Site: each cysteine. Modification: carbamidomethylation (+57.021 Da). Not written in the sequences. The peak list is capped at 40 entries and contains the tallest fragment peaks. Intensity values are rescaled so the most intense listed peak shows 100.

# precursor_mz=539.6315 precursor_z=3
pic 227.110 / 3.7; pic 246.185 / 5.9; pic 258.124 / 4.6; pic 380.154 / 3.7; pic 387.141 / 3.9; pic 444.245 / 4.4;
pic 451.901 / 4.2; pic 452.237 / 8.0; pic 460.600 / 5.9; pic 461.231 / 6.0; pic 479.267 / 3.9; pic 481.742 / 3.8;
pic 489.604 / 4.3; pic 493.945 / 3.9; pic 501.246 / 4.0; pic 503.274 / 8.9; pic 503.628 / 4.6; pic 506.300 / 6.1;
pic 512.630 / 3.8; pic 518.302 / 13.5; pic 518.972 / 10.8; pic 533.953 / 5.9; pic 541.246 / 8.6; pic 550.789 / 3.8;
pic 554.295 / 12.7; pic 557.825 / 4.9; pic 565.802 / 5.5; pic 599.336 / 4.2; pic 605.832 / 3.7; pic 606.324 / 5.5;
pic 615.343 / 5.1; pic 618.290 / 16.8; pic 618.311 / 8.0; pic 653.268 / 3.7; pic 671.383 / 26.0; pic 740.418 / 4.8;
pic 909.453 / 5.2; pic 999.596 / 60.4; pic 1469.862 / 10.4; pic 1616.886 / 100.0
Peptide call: M(+15.99)KLNDLRDKPGSVK
Estimated probability: 0.99
PTMs: oxidation on M1
Chemical formula: C68H121N21O22S
Monoisotopic mass: 1615.8716 Da
Share of listed intensity explained: 70%
Bonds covered: 7 of 13
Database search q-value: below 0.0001
Protein: Large ribosomal subunit protein uL15 (rplO, Q57CS7)
Species: Brucella abortus
Observed mass: 1615.873 Da
Order taken from the database: L3-N4, L6-R7, D8-K9, P10-S12, V13-K14
Marked peaks: 246.185 -> y2+, 258.124 -> b2-H2O+, 444.245 -> b7++, 503.274 -> b4+, 518.302 -> precursor-CH4SO+++, 533.953 -> precursor-NH3+++, 554.295 -> b5-CH4SO+, 557.825 -> y10++, 565.802 -> b9++, 605.832 -> y11-H2O++, 606.324 -> y11-NH3++, 618.290 -> b5+, 671.383 -> y12++, 999.596 -> y9+, 1469.862 -> y13+, 1616.886 -> precursor+

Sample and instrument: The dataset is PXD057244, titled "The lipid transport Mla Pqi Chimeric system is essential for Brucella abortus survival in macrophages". Organism(s): Brucella abortus. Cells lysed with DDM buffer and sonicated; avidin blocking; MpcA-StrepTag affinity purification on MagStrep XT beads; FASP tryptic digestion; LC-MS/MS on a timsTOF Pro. Sample details: material: cell lysate; extract: Strep-tag affinity pull-down of MpcA (MagStrep XT beads). Cleavage enzyme: trypsin. What were the spectra measured on? timsTOF Pro.